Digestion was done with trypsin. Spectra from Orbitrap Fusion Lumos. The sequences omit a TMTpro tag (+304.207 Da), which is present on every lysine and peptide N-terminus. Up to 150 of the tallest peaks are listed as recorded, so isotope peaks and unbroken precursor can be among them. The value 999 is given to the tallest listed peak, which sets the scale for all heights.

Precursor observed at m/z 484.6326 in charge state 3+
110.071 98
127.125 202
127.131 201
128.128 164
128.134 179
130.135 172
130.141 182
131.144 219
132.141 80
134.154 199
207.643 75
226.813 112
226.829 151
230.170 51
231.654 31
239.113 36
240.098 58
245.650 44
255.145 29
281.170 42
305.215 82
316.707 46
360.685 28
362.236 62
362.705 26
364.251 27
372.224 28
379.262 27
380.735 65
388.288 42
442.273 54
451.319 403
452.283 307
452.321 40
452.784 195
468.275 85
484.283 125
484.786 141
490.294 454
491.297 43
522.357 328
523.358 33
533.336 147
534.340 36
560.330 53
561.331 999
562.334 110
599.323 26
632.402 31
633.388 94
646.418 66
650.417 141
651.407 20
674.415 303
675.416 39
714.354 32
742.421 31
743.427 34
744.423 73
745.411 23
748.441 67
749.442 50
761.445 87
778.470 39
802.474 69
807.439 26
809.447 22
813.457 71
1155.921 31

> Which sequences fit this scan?
GQALQQAK - secure, 99%

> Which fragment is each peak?
tag reporter 127.13, tag reporter 127.13, tag reporter 128.13, tag reporter 128.13, tag reporter 130.14, tag reporter 130.14, tag reporter 131.14, tag reporter 132.14, tag reporter 134.15, whole tag 305.22, b(1) 362.24, y(1) 451.32, y(1) isotope 452.32, b(2) 490.29, b(2) isotope 491.30, y(2) 522.36, y(2) isotope 523.36, a(3) 533.34, a(3) isotope 534.34, b(3) 561.33, b(3) isotope 562.33, y(3)-H2O 632.40, y(3)-NH3 633.39, a(4) 646.42, y(3) 650.42, b(4) 674.42, b(4) isotope 675.42, y(4)-NH3 761.45, y(4) 778.47, b(5) 802.47

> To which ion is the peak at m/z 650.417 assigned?
m/z 650.417, ion y(3), the last 3 residues (QAK), charge 1+.

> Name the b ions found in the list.
b1, b2, b3, b4 and b5.

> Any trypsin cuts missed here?
None.